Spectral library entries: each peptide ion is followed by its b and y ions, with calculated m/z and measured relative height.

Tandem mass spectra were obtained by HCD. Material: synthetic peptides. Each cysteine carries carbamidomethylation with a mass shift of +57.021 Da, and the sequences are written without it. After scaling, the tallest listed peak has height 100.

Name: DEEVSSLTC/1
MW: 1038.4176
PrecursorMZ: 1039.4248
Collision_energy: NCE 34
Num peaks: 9
179.048 21 y1
245.077 49 b2
280.096 38 y2
374.119 100 b3
393.180 3 y3
473.188 29 b4
560.220 5 b5
567.244 1 y5
647.252 2 b6

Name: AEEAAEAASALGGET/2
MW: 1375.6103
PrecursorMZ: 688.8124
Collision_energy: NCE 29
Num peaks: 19
120.066 67 y1
201.087 100 b2
249.108 18 y2
330.130 64 b3
363.151 24 y4
401.167 59 b4
472.204 49 b5
476.235 37 y5
547.272 24 y6
601.246 36 b6
634.304 36 y7
672.284 48 b7
705.341 20 y8
743.321 31 b8
776.378 24 y9
830.353 16 b9
901.390 7 b10
905.421 9 y10
1014.474 27 b11

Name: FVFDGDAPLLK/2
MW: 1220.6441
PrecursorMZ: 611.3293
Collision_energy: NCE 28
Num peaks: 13
147.113 3 y1
247.144 43 b2
260.197 3 y2
394.213 2 b3
470.334 17 y4
488.261 8 y9(2+)
509.239 2 b4
541.371 14 y5
656.398 3 y6
713.419 27 y7
828.446 33 y8
975.515 100 y9
1074.583 4 y10

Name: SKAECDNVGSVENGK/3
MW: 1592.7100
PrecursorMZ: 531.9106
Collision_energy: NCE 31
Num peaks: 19
147.113 9 y1
204.134 7 y2
216.134 13 b2
273.648 4 y5(2+)
287.171 2 b3
317.164 2 y6(2+)
318.177 19 y3
346.139 4 b6(2+)
403.161 9 b7(2+)
416.214 9 b4
447.220 26 y4
452.695 7 b8(2+)
546.288 22 y5
576.245 6 b5
633.320 22 y6
690.342 100 y7
789.410 6 y8
805.315 44 b7
904.383 4 b8

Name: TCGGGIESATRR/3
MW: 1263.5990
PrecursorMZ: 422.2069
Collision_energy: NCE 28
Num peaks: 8
175.119 2 y1
262.086 6 b2
295.672 4 y5(2+)
360.193 3 y6(2+)
445.246 3 y8(2+)
473.757 11 y9(2+)
502.268 100 y10(2+)
582.283 25 y11(2+)

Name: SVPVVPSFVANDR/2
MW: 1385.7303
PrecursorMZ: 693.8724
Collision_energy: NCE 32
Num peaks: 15
175.119 5 y1
187.108 3 b2
284.160 3 b3
383.229 5 b4
453.227 10 y8(2+)
475.226 2 y4
502.762 6 y9(2+)
574.294 2 y5
600.822 4 y11(2+)
721.363 2 y6
808.395 5 y7
905.448 100 y8
1004.516 15 y9
1103.584 4 y10
1200.637 8 y11

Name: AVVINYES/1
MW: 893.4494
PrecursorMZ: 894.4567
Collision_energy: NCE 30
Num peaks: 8
171.113 39 b2
235.092 4 y2
270.181 100 b3
383.265 13 b4
497.308 7 b5
512.199 6 y4
625.283 6 y5
660.372 14 b6

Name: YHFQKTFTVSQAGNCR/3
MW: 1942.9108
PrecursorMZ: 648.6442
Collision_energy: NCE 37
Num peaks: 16
175.119 27 y1
301.130 100 b2
335.150 6 y2
448.198 27 b3
449.193 6 y3
506.214 49 y4
527.261 5 b8(2+)
576.257 14 b4
577.251 83 y5
705.310 34 y6
792.342 96 y7
805.399 5 b6
891.410 36 y8
992.458 27 y9
1139.526 5 y10
1240.574 7 y11

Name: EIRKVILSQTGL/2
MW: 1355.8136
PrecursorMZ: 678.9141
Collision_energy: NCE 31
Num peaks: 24
132.102 18 y1
189.123 33 y2
243.134 6 b2
290.171 73 y3
370.245 6 b6(2+)
399.235 12 b3
418.230 18 y4
426.787 6 b7(2+)
470.303 9 b8(2+)
505.262 21 y5
527.330 12 b4
534.332 36 b9(2+)
557.851 12 y10(2+)
584.856 27 b10(2+)
613.367 42 b11(2+)
614.393 15 y11(2+)
618.346 6 y6
626.398 39 b5
731.430 9 y7
739.482 70 b6
852.567 100 b7
939.599 33 b8
1067.657 58 b9
1168.705 6 b10

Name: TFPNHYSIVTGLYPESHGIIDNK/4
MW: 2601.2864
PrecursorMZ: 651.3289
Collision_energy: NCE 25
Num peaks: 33
147.113 6 y1
249.123 32 b2
261.156 24 y2
376.183 3 y3
442.235 4 y8(2+)
480.732 6 b8(2+)
489.267 3 y4
515.263 10 y14(3+)
530.267 11 b9(2+)
555.283 73 y10(2+)
580.790 3 b10(2+)
597.278 2 b5
609.301 6 b11(2+)
636.815 56 y11(2+)
659.372 7 y6
693.357 9 y12(2+)
715.032 7 y19(3+)
721.867 55 y13(2+)
753.046 3 y20(3+)
760.341 3 b6
772.391 70 y14(2+)
785.397 100 y21(3+)
821.925 18 y15(2+)
834.420 6 y22(3+)
847.373 9 b7
878.467 4 y16(2+)
883.463 6 y8
921.983 6 y17(2+)
960.457 28 b8
1012.506 3 y9
1059.526 15 b9
1109.559 36 y10
1217.595 2 b11